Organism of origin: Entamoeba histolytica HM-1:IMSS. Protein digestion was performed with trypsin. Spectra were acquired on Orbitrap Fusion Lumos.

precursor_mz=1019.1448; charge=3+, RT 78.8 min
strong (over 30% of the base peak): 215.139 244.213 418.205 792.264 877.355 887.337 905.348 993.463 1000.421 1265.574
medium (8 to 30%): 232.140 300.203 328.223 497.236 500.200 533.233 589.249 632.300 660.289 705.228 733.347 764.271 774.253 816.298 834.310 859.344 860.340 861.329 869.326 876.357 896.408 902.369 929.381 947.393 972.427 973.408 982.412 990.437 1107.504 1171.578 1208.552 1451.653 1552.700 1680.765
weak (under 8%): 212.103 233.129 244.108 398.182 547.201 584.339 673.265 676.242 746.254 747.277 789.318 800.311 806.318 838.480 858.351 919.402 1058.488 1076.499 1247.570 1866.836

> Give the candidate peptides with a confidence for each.
TIIANATGC[Carbamidomethyl]SSIWGATWGTNPYTVDGEGR
Posterior probability: 99%

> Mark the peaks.
212.103 internal-NP | 215.139 b2 | 232.140 y2 | 244.108 internal-WG | 328.223 b3 | 418.205 y4 | 497.236 y9^2+ | 533.233 y5 | 584.339 b6 | 632.300 y6 | 733.347 y7 | 896.408 y8 | 993.463 y9 | 1058.488 b11-18 | 1076.499 b11 | 1107.504 y10 | 1171.578 b12-18 | 1208.552 y11 | 1247.570 y12-18 | 1265.574 y12 | 1451.653 y13 | 1552.700 y14 | 1680.765 y16 | 1866.836 y17

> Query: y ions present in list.
y2, y4, y5, y6, y7, y8, y9, y10, y11, y12, y13, y14, y16 and y17.

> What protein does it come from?
pyruvate dehydrogenase (NADP(+)) (EHI_051060, C4LTX6), residues 823 to 851.